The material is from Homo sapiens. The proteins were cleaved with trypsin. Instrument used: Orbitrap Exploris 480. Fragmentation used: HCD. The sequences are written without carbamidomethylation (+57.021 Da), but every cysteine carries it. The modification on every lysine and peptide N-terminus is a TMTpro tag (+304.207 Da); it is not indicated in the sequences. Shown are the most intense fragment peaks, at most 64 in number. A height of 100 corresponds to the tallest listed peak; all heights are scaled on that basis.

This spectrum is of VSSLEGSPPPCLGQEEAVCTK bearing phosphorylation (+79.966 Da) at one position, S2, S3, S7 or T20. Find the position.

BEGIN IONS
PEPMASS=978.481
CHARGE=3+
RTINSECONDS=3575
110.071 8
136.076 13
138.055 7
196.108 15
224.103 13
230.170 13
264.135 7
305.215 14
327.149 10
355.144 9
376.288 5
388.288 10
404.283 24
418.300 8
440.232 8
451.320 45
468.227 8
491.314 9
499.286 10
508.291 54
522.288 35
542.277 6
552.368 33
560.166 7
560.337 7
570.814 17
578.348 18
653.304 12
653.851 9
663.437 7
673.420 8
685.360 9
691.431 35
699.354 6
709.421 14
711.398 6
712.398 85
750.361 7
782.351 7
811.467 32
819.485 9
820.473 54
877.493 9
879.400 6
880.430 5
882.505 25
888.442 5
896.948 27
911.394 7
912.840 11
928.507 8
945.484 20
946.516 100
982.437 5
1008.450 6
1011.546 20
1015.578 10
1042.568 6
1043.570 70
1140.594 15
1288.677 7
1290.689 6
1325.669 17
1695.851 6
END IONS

Localization to S7 is in line with b3 at 578.348, b4 at 691.431 and b5 at 820.473; localization to S3 is not. The fragment evidence, b3 at 578.348, b4 at 691.431 and b5 at 820.473, agrees with S7 but not with S2. The assignment to S7 agrees with y2 at 552.368, y3 at 712.398 and y4 at 811.467, while the assignment to T20 does not. The answer is S7, corresponding to VSSLEGS[Phospho]PPPCLGQEEAVCTK.

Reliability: very high
Fragment matches: 451.320 is y1 | 552.368 is y2 | 712.398 is y3 | 811.467 is y4 | 882.505 is y5 | 1011.546 is y6 | 1140.594 is y7 | 1325.669 is y9 | 1695.851 is y12 | 896.948 is y13++ | 945.484 is y14++ | 404.283 is b1 | 491.314 is b2 | 578.348 is b3 | 691.431 is b4 | 820.473 is b5 | 877.493 is b6 | 888.442 is y13-NH3++ | 560.337 is b3-H2O | 673.420 is b4-H2O | 946.516 is b7-H3PO4 | 1043.570 is b8-H3PO4 | 376.288 is a1 | 663.437 is a4 | 355.144 is internal PPC | 468.227 is internal PPCL | 653.304 is internal PPCLGQ | 305.215 is cleaved tag